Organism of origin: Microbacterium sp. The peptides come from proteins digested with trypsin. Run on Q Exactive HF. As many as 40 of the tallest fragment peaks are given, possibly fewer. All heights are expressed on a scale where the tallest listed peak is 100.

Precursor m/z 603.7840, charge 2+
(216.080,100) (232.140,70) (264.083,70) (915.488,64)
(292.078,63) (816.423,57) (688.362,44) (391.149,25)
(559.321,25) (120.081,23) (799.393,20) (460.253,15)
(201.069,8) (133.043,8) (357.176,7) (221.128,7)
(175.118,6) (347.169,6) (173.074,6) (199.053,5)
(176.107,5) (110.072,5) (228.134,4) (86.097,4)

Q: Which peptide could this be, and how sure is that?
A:
1) C(+57.02)MVQEVLDGR, 0.99

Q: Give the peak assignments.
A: 175.118: y1+ | 232.140: y2+ | 347.169: y3+ | 460.253: y4+ | 559.321: y5+ | 688.362: y6+ | 816.423: y7+ | 915.488: y8+ | 292.078: b2+ | 391.149: b3+ | 799.393: y7-NH3+ | 133.043: a1+ | 264.083: a2+ | 228.134: int VQ | 357.176: int VQE | 86.097: L/I immonium

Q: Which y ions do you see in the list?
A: y1, y2, y3, y4, y5, y6, y7 and y8.

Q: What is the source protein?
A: Succinate dehydrogenase flavoprotein subunit (sdhA, A0A4Y4B7Z2, Microbacterium maritypicum), residues 306 to 315.

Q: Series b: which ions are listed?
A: b2 and b3.

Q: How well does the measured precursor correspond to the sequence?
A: Calc. m/z 603.7839, error +0.1 ppm.